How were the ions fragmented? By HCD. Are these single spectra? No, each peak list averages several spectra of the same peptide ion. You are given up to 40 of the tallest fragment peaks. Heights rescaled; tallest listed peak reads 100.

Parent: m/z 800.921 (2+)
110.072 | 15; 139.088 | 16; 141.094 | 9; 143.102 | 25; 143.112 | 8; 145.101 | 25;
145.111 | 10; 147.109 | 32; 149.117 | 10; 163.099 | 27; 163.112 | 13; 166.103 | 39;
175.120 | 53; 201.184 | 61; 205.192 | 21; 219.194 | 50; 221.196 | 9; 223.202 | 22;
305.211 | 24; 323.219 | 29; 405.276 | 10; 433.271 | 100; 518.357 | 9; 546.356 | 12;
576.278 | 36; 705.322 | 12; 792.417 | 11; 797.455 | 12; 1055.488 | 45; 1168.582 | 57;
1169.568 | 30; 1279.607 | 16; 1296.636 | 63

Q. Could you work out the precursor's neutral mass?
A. Taking the proton mass 1.00728 off the m/z and then multiplying by 2 gives 1599.827 Da.

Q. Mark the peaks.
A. [(175.120, "y1"), (576.278, "y5"), (705.322, "y6"), (1055.488, "y10"), (1168.582, "y11"), (433.271, "b1"), (546.356, "b2"), (797.455, "b5"), (405.276, "a1"), (518.357, "a2"), (792.417, "prec-NH3++"), (110.072, "Imm-H"), (305.211, "whole tag"), (1169.568, "y11 M+1")]

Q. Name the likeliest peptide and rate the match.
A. [iTRAQ8plex]-QLGGHVEASNER
Confidence in the match: firm, 99%

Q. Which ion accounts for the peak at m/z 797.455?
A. The identity of the m/z 797.455 peak is b5: the first 5 residues (QLGGH), charge 1+.